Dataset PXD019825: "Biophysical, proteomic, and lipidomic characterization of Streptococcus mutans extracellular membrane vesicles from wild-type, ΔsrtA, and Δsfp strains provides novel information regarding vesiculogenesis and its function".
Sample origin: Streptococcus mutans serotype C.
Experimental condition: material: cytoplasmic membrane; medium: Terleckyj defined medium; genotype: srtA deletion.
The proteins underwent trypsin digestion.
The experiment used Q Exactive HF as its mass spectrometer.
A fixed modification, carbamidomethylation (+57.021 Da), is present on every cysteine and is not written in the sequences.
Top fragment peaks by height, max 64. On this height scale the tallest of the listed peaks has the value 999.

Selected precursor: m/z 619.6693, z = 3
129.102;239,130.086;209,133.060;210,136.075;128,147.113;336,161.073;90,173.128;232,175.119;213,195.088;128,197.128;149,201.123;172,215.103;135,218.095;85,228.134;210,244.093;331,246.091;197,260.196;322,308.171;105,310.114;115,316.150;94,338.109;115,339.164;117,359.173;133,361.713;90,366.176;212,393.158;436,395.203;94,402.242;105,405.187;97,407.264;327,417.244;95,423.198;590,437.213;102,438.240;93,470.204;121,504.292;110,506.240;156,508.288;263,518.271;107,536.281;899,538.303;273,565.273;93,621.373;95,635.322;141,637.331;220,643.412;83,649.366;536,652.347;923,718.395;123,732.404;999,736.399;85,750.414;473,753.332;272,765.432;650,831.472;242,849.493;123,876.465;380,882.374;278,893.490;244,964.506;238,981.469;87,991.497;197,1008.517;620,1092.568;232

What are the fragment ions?
147.113: y1 +K
260.196: y2 +L
407.264: y3 +F
538.303: y4 +M
652.347: y5 +N
765.432: y6 +I
893.490: y7 +Q
1008.517: y8 +D
366.176: b3 +LDH
423.198: b4 +G
536.281: b5 +I
649.366: b6 +L
750.414: b7 +T
964.506: b9 +VD
1092.568: b10 +Q
129.102: y1-H2O
130.086: y1-NH3
635.322: y5-NH3
876.465: y7-NH3
991.497: y8-NH3
405.187: b4-H2O
518.271: b5-H2O
732.404: b7-H2O
831.472: b8-H2O
201.123: a2
395.203: a4
508.288: a5
621.373: a6
195.088: int HG
215.103: int VD
218.095: int NM-CO
228.134: int IN
244.093: int DQ
246.091: int NM
308.171: int HGI
310.114: int DHG
316.150: int TVD
359.173: int INM
393.158: int NMF
506.240: int INMF

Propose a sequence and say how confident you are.
LDHGILTVDQINMFLK
ID confidence: 0.99
Runners-up: none in contention

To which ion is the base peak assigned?
The ion at m/z 732.404 is b7-H2O, corresponding to the first 7 residues (LDHGILT), charge 1+ after loss of water.